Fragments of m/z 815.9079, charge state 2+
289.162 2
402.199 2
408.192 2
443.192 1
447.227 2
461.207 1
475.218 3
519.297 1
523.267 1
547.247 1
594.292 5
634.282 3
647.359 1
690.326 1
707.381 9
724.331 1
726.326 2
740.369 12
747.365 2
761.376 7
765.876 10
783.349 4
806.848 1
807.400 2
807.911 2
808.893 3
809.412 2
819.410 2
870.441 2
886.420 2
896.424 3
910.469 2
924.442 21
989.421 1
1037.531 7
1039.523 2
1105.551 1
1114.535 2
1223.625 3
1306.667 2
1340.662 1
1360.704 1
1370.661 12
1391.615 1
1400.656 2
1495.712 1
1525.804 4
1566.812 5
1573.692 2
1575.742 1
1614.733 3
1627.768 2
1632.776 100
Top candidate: FLM(ox)K(cm)IYDQVQSGK
Match confidence: moderate
Observed mass: 1629.801 Da
Fragment ions:
761.376 → y7
924.442 → y8 +Y
1037.531 → y9 +I
1223.625 → y10 +K(cm)
1370.661 → y11 +M(ox)
408.192 → b3 +FLM(ox)
594.292 → b4 +K(cm)
707.381 → b5 +I
870.441 → b6 +Y
1340.662 → b10
402.199 → y4-NH3
1306.667 → y11-CH4SO
807.400 → p-NH3++
447.227 → int(LM(ox)K(cm))

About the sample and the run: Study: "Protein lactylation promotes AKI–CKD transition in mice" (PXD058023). Taxon: Mus musculus. Sample conditions: material: kidney. The digesting enzyme was trypsin. The data come from timsTOF Pro. Fragment m/z values are singly charged equivalents where a charge could be assigned, and as recorded otherwise.